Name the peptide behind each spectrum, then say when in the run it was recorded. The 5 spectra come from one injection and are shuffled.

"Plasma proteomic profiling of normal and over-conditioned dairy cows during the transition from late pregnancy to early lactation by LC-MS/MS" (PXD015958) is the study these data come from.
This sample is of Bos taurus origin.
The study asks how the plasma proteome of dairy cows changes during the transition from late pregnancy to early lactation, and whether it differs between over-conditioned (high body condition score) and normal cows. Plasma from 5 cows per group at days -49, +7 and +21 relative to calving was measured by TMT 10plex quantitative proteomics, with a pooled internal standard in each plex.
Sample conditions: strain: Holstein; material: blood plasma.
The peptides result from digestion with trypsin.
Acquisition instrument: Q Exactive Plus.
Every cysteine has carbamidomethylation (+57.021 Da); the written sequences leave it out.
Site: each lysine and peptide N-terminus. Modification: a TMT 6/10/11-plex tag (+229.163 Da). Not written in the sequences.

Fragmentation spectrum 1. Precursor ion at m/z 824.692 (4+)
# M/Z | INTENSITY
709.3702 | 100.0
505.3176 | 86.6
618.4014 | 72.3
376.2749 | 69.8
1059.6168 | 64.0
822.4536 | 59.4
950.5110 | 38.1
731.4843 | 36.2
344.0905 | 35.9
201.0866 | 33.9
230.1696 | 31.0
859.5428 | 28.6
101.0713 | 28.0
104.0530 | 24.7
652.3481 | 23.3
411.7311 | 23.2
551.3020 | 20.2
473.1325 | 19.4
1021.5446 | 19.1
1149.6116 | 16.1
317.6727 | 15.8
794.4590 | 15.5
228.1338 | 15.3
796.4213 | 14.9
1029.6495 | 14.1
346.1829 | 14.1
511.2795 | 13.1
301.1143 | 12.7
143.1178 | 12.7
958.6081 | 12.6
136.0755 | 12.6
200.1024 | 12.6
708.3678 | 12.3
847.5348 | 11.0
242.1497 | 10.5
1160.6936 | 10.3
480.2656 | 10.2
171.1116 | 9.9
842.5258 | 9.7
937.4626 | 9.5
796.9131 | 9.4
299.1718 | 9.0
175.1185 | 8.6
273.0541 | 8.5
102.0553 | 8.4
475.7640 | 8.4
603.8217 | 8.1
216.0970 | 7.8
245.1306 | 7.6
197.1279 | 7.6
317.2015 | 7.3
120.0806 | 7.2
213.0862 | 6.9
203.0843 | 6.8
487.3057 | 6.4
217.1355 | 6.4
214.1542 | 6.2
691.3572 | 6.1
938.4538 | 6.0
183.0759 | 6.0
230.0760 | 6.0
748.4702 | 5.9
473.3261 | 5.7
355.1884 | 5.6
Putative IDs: {"SYATGIQAQGGTNINDAMLMAVQLLEK": 0.99}
Annotated peaks: {"immonium Q": 101.07, "immonium E": 102.06, "immonium M": 104.05, "immonium Y": 136.08, "int. GI-CO": 143.12, "int. GI": 171.11, "int. QA": 200.10, "int. AM": 203.08, "int. IQ-CO": 214.15, "int. TN": 216.10, "int. ML-CO": 217.14, "int. NI": 228.13, "int. ND": 230.08, "cleaved tag": 230.17, "int. IQ": 242.15, "int. ML": 245.13, "int. GIQ": 299.17, "int. NDA": 301.11, "b(1)": 317.20, "y(1)": 376.27, "b(2)": 480.27, "y(2)-H2O": 487.31, "y(2)": 505.32, "b(3)": 551.30, "y(3)": 618.40, "b(4)": 652.35, "b(5)-H2O": 691.36, "b(5)": 709.37, "y(4)": 731.48, "a(6)": 794.46, "b(6)": 822.45, "y(5)": 859.54, "b(7)": 950.51, "y(6)": 958.61, "b(8)": 1021.54, "y(7)": 1029.65, "b(9)": 1149.61, "y(8)": 1160.69}
Retention time: 116.5 min

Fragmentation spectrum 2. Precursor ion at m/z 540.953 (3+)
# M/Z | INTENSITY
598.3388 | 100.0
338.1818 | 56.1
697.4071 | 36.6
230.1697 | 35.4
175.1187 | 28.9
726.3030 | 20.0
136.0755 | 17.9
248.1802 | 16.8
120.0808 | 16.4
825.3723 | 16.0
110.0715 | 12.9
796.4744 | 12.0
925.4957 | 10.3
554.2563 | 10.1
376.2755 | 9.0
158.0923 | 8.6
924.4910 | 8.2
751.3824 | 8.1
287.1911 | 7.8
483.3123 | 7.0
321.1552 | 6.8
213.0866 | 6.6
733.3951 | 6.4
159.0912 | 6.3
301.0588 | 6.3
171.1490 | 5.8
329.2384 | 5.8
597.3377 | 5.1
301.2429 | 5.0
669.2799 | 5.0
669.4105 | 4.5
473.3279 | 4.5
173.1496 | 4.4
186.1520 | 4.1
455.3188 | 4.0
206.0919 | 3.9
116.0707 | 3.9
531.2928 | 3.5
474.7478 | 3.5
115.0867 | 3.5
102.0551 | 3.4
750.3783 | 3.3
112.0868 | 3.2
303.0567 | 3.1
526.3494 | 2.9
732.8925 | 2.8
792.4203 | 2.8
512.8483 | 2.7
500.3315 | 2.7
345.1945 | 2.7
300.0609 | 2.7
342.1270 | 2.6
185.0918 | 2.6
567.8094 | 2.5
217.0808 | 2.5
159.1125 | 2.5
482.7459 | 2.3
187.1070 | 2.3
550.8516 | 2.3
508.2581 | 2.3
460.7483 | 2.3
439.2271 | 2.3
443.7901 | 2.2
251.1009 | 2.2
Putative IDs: {"GPVDVVVGDTDYR": 0.99}
Annotated peaks: {"immonium R-NH3": 112.09, "immonium Y": 136.08, "y(1)-NH3": 158.09, "y(1)": 175.12, "int. DT": 217.08, "cleaved tag": 230.17, "b(1)": 287.19, "y(2)-NH3": 321.16, "y(2)": 338.18, "a(3)": 455.32, "b(3)": 483.31, "y(4)": 554.26, "b(4)": 598.34, "y(5)": 669.28, "a(5)": 669.41, "b(5)": 697.41, "y(6)": 726.30, "b(6)": 796.47, "y(7)": 825.37}
Retention time: 70.9 min

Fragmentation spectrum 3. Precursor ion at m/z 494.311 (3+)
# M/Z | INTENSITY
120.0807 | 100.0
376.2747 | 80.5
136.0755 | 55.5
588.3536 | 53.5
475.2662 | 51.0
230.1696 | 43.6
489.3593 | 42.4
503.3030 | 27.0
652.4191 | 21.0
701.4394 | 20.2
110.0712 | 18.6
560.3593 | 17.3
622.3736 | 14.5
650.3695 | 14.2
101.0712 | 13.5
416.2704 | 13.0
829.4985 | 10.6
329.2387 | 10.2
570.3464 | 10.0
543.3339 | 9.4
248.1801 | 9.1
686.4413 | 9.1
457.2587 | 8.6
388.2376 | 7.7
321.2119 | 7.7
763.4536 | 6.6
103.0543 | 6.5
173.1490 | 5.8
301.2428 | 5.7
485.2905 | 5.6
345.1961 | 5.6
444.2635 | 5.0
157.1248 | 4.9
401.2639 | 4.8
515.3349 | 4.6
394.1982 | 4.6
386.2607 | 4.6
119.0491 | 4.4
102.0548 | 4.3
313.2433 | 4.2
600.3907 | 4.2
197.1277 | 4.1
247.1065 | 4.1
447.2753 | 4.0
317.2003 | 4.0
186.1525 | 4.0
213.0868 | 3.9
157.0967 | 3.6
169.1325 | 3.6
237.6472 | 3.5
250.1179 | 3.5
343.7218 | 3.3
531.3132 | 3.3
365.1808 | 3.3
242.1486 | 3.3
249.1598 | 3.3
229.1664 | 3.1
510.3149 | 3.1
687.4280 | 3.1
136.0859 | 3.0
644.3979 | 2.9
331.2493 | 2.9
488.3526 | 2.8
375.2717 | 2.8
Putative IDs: {"SASILQYLK": 0.99}
Annotated peaks: {"immonium Q": 101.07, "immonium Y": 136.08, "cleaved tag": 230.17, "int. LQ": 242.15, "b(1)": 317.20, "y(1)": 376.27, "b(2)": 388.24, "a(3)": 447.28, "b(3)-H2O": 457.26, "b(3)": 475.27, "y(2)": 489.36, "a(4)": 560.36, "b(4)-H2O": 570.35, "b(4)": 588.35, "y(3)": 652.42, "b(5)": 701.44, "y(4)-NH3": 763.45, "b(6)": 829.50}
Retention time: 85.8 min

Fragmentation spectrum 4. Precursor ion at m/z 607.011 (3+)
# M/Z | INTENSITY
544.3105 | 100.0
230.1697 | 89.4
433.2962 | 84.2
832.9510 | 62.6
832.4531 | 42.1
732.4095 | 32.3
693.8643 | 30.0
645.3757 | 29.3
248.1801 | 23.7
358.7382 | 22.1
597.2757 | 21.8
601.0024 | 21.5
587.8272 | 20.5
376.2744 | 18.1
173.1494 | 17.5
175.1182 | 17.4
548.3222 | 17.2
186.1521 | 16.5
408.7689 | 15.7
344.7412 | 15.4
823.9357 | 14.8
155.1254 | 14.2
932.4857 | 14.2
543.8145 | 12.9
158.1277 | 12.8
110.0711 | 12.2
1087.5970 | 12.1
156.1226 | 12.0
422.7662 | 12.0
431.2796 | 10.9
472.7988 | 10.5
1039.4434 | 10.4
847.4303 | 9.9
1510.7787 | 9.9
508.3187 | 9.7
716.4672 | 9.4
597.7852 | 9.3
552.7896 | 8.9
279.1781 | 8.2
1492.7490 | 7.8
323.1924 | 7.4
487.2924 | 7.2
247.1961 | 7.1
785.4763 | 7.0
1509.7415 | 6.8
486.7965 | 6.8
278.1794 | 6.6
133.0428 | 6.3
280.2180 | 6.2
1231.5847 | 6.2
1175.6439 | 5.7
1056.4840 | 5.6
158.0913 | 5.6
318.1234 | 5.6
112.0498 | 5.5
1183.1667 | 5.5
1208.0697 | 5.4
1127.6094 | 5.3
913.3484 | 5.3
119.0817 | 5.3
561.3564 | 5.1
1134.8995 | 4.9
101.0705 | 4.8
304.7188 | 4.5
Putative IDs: {"KEQQDSPDGK": 0.99}
Annotated peaks: {"immonium Q": 101.07, "cleaved tag": 230.17, "y(4)²⁺": 323.19, "b(2)²⁺": 358.74, "y(1)": 376.27, "b(3)²⁺": 422.77, "y(2)": 433.30, "b(4)²⁺": 486.80, "b(5)²⁺": 544.31, "y(3)": 548.32, "b(6)²⁺": 587.83, "parent-H2O³⁺": 601.00, "y(4)": 645.38, "b(8)²⁺": 693.86, "b(2)": 716.47, "y(5)": 732.41, "y(6)": 847.43}
Retention time: 37.2 min

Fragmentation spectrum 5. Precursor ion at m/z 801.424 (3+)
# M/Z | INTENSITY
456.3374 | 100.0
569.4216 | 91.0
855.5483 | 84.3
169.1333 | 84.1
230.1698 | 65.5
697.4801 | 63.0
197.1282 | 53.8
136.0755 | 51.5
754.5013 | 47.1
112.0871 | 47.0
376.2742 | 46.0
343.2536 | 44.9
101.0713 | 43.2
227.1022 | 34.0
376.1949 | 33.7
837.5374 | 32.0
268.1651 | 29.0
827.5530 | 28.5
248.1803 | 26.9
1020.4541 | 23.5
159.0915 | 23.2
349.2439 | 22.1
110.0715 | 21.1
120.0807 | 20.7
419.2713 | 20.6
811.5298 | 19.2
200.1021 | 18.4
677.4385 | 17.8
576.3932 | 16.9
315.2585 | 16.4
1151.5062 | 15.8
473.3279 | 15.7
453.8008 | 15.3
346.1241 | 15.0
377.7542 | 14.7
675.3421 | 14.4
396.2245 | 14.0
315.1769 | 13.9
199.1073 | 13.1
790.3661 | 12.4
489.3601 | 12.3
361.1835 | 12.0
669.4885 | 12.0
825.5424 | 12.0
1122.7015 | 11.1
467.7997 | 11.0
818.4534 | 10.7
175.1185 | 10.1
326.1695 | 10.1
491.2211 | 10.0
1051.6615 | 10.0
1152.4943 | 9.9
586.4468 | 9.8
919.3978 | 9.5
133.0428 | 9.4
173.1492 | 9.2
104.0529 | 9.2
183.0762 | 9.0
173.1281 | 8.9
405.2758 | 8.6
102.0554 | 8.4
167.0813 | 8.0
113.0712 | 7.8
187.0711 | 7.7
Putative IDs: {"ILLQGTPVAQM[Oxidation]TEDAIDGER": 0.90}
Annotated peaks: {"immonium Q": 101.07, "immonium E": 102.06, "immonium M": 104.05, "immonium R-NH3": 112.09, "y(1)": 175.12, "cleaved tag": 230.17, "int. PVA": 268.17, "a(1)": 315.26, "b(1)": 343.25, "int. TED": 346.12, "y(3)": 361.18, "int. PVAQ": 396.22, "b(2)": 456.34, "b(3)": 569.42, "a(4)": 669.49, "b(4)": 697.48, "b(5)": 754.50, "a(6)": 827.55, "b(6)-H2O": 837.54, "b(6)": 855.55, "b(8)": 1051.66, "b(9)": 1122.70}
Retention time: 95.8 min